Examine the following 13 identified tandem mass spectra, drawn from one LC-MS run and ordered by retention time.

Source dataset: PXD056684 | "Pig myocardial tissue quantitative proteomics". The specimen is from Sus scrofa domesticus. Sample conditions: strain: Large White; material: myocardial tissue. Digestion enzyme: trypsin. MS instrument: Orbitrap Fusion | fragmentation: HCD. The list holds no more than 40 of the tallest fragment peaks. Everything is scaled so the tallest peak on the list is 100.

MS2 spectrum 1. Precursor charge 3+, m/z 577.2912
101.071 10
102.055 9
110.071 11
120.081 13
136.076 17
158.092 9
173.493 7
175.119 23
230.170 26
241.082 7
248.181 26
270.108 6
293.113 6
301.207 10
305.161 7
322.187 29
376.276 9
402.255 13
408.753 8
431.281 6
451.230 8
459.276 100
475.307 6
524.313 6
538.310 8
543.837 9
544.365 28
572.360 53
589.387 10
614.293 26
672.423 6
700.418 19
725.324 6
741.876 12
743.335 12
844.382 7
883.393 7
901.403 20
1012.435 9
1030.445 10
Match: (+229.16)-ATGLQEGTEYEFR
Match confidence: 99%
Calculated monoisotopic mass: 1728.8522 Da
Error: -0.2 ppm
Explained intensity: 80%
Bonds covered: 12 of 12
Neutral mass: 1728.852 Da
Fragment matches: b3 459.28, b4 572.36, y2 322.19, a4 544.37, y4 614.29, cleaved tag 230.17, y1 175.12, y7 901.40, b5 700.42, immonium Y 136.08, immonium F 120.08, b2 402.26, y5 743.34, y8 1030.45, immonium Q 101.07, b1 301.21, immonium E 102.06, y1-NH3 158.09, y8-H2O 1012.44, y3 451.23, y7-H2O 883.39, y6 844.38, y2-NH3 305.16, a5 672.42, a3 431.28, internal EY 293.11, y5-H2O 725.32

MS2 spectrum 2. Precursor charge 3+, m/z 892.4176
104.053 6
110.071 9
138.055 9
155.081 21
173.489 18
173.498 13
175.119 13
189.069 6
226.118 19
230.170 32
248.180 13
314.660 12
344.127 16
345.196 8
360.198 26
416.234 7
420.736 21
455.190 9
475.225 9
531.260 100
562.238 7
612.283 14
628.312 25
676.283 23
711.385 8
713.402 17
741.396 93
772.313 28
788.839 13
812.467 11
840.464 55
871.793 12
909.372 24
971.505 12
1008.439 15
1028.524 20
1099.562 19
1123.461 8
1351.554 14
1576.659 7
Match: (+229.16)-DADPLVMGAPGAPMDVHC(+57.02)HDANR
Match confidence: 99%
Calculated monoisotopic mass: 2674.2253 Da
Error: +2.1 ppm
Explained intensity: 87%
Bonds covered: 18 of 22
Neutral mass: 2674.231 Da
Fragment matches: b3 531.26, b5 741.40, b6 840.46, cleaved tag 230.17, y6 772.31, y3 360.20, b4 628.31, y7 909.37, y11²⁺ 676.28, internal PG 155.08, b8 1028.52, b9 1099.56, internal GAP 226.12, a5 713.40, internal PMD 344.13, y8 1008.44, y5 612.28, y11 1351.55, y14²⁺ 788.84, y1 175.12, b7 971.51, a6 812.47, y4 475.23, y7²⁺ 455.19, immonium H 110.07, b1 345.20, y9 1123.46, y14 1576.66, b2 416.23, y9²⁺ 562.24, immonium M 104.05, internal MG 189.07

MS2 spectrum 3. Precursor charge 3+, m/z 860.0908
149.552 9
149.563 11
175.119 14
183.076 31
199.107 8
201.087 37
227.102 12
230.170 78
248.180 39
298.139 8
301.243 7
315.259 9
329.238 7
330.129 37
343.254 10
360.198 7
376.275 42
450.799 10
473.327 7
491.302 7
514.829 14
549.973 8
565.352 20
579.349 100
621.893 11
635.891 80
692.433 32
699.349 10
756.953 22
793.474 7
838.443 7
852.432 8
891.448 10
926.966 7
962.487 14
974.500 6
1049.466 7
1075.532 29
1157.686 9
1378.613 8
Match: (+42.01)-SAEVPEAASAEEQK(+229.16)EMEDK(+229.16)
Match confidence: 90%
Calculated monoisotopic mass: 2577.2522 Da
Error: -0.6 ppm
Explained intensity: 37%
Bonds covered: 8 of 18
Neutral mass: 2577.251 Da
Fragment matches: cleaved tag 230.17, y1 376.28, b3 330.13, b2 201.09, b2-H2O 183.08, y15²⁺ 1075.53, y13²⁺ 962.49, y11²⁺ 891.45, internal PEA 298.14, y12²⁺ 926.97, y2 491.30

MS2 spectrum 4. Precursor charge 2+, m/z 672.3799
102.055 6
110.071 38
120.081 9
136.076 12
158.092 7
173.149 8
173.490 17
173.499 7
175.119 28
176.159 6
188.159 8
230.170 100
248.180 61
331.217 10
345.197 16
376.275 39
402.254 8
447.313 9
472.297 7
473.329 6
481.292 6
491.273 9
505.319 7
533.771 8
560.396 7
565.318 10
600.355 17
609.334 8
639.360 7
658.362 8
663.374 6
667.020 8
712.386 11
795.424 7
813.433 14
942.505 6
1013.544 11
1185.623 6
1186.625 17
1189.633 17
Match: (+229.16)-TAYFTISGVR
Match confidence: 99%
Calculated monoisotopic mass: 1342.7448 Da
Error: +0.3 ppm
Explained intensity: 40%
Bonds covered: 7 of 9
Neutral mass: 1342.745 Da
Fragment matches: cleaved tag 230.17, y1 175.12, b5 813.43, immonium Y 136.08, b4 712.39, b7 1013.54, b1 331.22, b3 565.32, immonium F 120.08, b2 402.25, b5-H2O 795.42, y1-NH3 158.09, y8 942.51, prec-H2O²⁺ 663.37

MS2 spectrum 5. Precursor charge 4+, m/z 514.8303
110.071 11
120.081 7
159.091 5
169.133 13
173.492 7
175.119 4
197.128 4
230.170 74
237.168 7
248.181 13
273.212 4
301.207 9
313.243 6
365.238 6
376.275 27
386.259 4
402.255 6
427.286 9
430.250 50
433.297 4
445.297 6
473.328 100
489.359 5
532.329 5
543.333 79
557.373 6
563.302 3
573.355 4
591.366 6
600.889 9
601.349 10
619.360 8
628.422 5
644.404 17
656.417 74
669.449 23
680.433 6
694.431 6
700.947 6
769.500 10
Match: (+229.16)-AEILLSSSK(+229.16)PVPK(+229.16)
Match confidence: 99%
Calculated monoisotopic mass: 2055.2912 Da
Error: +0.4 ppm
Explained intensity: 85%
Bonds covered: 10 of 12
Neutral mass: 2055.292 Da
Fragment matches: y2 473.33, b3 543.33, b4 656.42, cleaved tag 230.17, b2 430.25, y1 376.28, y4 669.45, y8²⁺ 644.40, internal PV-CO 169.13, b5 769.50, b1 301.21, internal SK(+229.16)-H2O 427.29, y7²⁺ 600.89, internal SSSK(+229.16) 619.36, y2²⁺ 237.17, internal SK(+229.16) 445.30, b9²⁺ 694.43, y6²⁺ 557.37, y9²⁺ 700.95, a2 402.26, internal SSK(+229.16) 532.33, a4 628.42, a1 273.21, internal PV 197.13

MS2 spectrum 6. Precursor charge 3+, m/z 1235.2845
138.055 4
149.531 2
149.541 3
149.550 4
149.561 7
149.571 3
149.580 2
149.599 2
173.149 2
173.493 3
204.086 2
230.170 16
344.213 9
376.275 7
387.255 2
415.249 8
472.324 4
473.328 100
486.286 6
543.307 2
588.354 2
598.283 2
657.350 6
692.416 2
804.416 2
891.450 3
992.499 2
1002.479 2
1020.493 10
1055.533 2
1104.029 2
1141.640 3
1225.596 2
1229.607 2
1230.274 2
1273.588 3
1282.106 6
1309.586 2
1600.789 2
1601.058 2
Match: (+229.16)-NAAGNFSEPSESTGAITARDEIDAPNASLDPK(+229.16)
Match confidence: 90%
Calculated monoisotopic mass: 3702.8379 Da
Error: -1.7 ppm
Explained intensity: 79%
Bonds covered: 12 of 31
Neutral mass: 3702.832 Da
Fragment matches: y2 473.33, cleaved tag 230.17, b8 1020.49, b1 344.21, b2 415.25, y1 376.28, b3 486.29, b23²⁺ 1282.11, b5 657.35, b7 891.45, y9 1141.64, b23-NH3²⁺ 1273.59, b4 543.31, a8 992.50, a2 387.26, prec-NH3³⁺ 1229.61, b6 804.42, y3 588.35, b8-H2O 1002.48, y29-H2O²⁺ 1600.79, internal PNASLD 598.28

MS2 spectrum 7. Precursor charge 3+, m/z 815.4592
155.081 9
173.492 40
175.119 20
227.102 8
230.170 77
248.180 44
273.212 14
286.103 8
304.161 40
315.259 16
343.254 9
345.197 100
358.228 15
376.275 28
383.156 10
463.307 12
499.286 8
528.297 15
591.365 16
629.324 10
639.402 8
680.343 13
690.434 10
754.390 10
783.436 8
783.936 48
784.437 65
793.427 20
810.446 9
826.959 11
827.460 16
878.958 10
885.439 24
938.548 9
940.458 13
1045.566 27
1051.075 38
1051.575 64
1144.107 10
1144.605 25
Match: (+229.16)-NSFTIPSRPGIPEEVGASK(+229.16)
Match confidence: 90%
Calculated monoisotopic mass: 2443.3477 Da
Error: +3.3 ppm
Explained intensity: 32%
Bonds covered: 7 of 18
Neutral mass: 2443.356 Da
Fragment matches: cleaved tag 230.17, y18²⁺ isotope 1051.58, y18²⁺ 1051.08, y1 376.28, y8 1045.57, y14²⁺ isotope 827.46, y4 591.37, y2 463.31, y14²⁺ 826.96, y5 690.43

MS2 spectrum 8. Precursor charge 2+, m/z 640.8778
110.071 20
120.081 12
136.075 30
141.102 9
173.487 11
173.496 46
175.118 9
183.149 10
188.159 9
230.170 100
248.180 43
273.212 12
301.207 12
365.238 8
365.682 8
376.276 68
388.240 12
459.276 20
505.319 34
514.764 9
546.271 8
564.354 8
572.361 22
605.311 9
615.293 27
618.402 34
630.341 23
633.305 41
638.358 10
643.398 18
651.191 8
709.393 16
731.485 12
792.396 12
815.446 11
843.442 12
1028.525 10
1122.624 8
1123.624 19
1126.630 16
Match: (+229.16)-ASAWM(+15.99)LK(+229.16)
Match confidence: 99%
Calculated monoisotopic mass: 1279.7364 Da
Error: +3.6 ppm
Explained intensity: 29%
Bonds covered: 5 of 6
Neutral mass: 1279.741 Da
Fragment matches: cleaved tag 230.17, y1 376.28, b3 459.28, b5 792.40, b2 388.24, a1 273.21, b1 301.21

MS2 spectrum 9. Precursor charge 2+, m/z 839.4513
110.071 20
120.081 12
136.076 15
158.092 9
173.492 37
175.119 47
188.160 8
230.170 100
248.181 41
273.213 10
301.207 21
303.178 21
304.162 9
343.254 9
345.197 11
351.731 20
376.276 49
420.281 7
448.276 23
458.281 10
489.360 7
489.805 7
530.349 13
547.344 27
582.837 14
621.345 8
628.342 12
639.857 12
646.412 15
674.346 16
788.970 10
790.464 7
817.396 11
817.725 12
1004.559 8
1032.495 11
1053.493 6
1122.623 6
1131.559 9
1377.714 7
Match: (+229.16)-AFVVSGVDELEQR
Match confidence: 99%
Calculated monoisotopic mass: 1676.8936 Da
Error: -3.3 ppm
Explained intensity: 49%
Bonds covered: 8 of 12
Neutral mass: 1676.888 Da
Fragment matches: cleaved tag 230.17, y1 175.12, b3 547.34, b2 448.28, b1 301.21, y2 303.18, y5 674.35, b4 646.41, immonium F 120.08, y9 1032.50, a1 273.21, y10 1131.56, y1-NH3 158.09, b8 1004.56, b6 790.46, a2 420.28

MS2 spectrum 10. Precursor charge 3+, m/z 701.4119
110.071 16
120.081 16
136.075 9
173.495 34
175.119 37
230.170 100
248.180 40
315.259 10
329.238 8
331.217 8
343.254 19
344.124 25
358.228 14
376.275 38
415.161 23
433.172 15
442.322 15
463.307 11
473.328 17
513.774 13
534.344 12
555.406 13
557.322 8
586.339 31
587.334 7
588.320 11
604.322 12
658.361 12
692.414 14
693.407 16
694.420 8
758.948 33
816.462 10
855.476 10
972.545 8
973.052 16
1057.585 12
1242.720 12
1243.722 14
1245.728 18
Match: (+229.16)-QLDEK(+229.16)EALISQLTR
Match confidence: 90%
Calculated monoisotopic mass: 2101.2149 Da
Error: -0.5 ppm
Explained intensity: 33%
Bonds covered: 6 of 13
Neutral mass: 2101.214 Da
Fragment matches: cleaved tag 230.17, y1 175.12, y11²⁺ 758.95, b3 586.34, b8²⁺ 693.41, b1 358.23, y12²⁺ 816.46, y10²⁺ 694.42

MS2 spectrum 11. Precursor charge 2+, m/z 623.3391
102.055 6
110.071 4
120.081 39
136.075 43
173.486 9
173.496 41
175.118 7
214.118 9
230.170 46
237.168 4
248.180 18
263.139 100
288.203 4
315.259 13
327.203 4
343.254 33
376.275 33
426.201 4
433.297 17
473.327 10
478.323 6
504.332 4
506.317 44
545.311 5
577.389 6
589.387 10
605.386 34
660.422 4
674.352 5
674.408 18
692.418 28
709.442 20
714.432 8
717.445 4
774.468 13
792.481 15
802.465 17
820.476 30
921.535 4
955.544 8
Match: (+229.16)-IYVSQYPF
Match confidence: 99%
Calculated monoisotopic mass: 1244.6644 Da
Error: -0.6 ppm
Explained intensity: 65%
Bonds covered: 6 of 7
Neutral mass: 1244.664 Da
Fragment matches: y2 263.14, cleaved tag 230.17, b2 506.32, immonium Y 136.08, immonium F 120.08, b3 605.39, b1 343.25, b5 820.48, b4 692.42, b4-H2O 674.41, b5-H2O 802.47, a5 792.48, a1 315.26, a2 478.32, a3 577.39, y3 426.20

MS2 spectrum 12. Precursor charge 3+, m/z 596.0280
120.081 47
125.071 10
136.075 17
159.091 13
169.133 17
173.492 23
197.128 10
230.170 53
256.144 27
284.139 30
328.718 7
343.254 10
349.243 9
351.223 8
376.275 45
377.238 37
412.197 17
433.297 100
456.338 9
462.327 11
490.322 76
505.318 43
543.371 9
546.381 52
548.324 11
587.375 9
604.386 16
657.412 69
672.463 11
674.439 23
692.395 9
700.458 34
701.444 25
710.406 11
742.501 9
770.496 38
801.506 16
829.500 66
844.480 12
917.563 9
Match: (+229.16)-FLPLEPWQIGK(+229.16)
Match confidence: 99%
Calculated monoisotopic mass: 1785.0595 Da
Error: +1.5 ppm
Explained intensity: 71%
Bonds covered: 9 of 10
Neutral mass: 1785.062 Da
Fragment matches: y2 433.30, b2 490.32, y4-NH3 657.41, b5 829.50, cleaved tag 230.17, y3 546.38, immonium F 120.08, y1 376.28, b1 377.24, b4 700.46, internal PW 284.14, internal PW-CO 256.14, y4 674.44, internal PWQ 412.20, a5 801.51, immonium W 159.09, a2 462.33, a4 672.46, a1 349.24, b3 587.38
Another precursor seems to contribute: (+229.16)-LLSNLFANYAGADTPVEK(+229.16), 4+, precursor 596.08. Ions: b2 456.34, y2 505.32, b3 543.37, y3 604.39, y4 701.44, b5 770.50, b6 917.56

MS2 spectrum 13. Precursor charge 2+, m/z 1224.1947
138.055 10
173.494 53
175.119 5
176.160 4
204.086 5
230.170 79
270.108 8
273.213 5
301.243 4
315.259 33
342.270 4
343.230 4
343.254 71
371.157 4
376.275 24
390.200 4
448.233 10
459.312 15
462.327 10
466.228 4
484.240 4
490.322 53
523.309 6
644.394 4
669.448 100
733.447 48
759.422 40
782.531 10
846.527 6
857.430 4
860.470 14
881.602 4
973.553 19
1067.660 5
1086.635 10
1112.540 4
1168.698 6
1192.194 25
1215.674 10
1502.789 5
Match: (+229.16)-IFPGDTILETGEVIPLM(+15.99)K(+229.16)
Match confidence: 99%
Calculated monoisotopic mass: 2446.3799 Da
Error: -2.1 ppm
Explained intensity: 83%
Bonds covered: 13 of 17
Neutral mass: 2446.375 Da
Fragment matches: y4-CH4SO 669.45, cleaved tag 230.17, b1 343.25, b2 490.32, y4 733.45, b5 759.42, a1 315.26, prec-CH4SO²⁺ 1192.19, y1 376.28, b7 973.55, y2-CH4SO 459.31, b6 860.47, y5-CH4SO 782.53, b8 1086.64, a2 462.33, b9 1215.67, internal PGD 270.11, y2 523.31, y5 846.53, b12 1502.79, y8-CH4SO 1067.66, internal PGDTI 484.24, internal PGDT 371.16, b4 644.39, y6-CH4SO 881.60